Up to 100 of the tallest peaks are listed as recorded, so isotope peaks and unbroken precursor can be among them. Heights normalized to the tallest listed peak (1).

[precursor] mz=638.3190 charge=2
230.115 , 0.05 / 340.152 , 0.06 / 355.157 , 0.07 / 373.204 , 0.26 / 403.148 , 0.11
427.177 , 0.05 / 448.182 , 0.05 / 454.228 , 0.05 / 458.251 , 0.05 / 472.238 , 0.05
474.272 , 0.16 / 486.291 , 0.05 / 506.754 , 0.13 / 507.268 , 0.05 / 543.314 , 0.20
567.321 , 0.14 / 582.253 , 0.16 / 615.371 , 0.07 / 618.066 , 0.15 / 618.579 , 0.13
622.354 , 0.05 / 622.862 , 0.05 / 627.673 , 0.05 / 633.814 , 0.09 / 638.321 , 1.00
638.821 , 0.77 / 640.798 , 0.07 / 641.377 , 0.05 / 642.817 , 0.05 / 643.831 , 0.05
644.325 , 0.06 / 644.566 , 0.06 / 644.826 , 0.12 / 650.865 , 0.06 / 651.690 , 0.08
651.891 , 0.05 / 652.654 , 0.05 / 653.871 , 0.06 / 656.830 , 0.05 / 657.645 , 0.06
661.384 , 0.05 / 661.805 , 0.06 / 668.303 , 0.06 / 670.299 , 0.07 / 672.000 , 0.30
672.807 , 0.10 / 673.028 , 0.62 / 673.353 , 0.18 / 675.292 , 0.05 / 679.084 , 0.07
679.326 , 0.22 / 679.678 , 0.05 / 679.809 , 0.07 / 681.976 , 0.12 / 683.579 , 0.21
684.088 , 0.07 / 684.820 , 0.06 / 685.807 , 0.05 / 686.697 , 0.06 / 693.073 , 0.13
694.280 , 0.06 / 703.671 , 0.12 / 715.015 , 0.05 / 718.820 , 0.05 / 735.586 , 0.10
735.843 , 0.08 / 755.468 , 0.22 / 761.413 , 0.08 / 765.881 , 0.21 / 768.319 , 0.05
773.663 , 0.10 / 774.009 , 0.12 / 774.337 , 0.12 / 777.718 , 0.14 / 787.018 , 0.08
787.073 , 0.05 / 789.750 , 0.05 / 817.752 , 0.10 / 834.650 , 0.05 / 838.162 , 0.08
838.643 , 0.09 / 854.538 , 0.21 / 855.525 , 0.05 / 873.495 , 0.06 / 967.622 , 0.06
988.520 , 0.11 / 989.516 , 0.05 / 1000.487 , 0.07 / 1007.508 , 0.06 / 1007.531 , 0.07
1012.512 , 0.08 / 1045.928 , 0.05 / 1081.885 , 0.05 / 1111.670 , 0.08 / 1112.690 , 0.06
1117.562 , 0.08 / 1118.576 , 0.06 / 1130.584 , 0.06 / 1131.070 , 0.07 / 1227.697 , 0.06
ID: SAEDIIEEIEK
Probability: 90%
Modified residues: none
Chemical formula: C54H90N12O23
Precursor error: -0.6 ppm
Share of listed intensity explained: 21%
Bond coverage: 4 of 10
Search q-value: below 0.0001
From protein: A-type Na(+),H(+)-transporting-ATP synthase subunit E (CPM_0035, A0A1N5S1M2)
Precursor neutral mass: 1274.623 Da
Order taken from the database: S1-A2, I5-I9, E10-K11
Peak labels: b4 (403.148); parent++ (638.321); parent++ isotope (638.821); y7 (873.495); y8 (988.520); y8 isotope (989.516); b9 (1000.487); y9 (1117.562)

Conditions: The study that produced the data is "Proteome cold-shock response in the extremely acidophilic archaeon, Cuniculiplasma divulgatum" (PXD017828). The sample material stems from Cuniculiplasma divulgatum. Recorded for this sample: strain: S5 (JCM 30642T); material: cells; medium: modified DSMZ medium 88. The digestion used trypsin.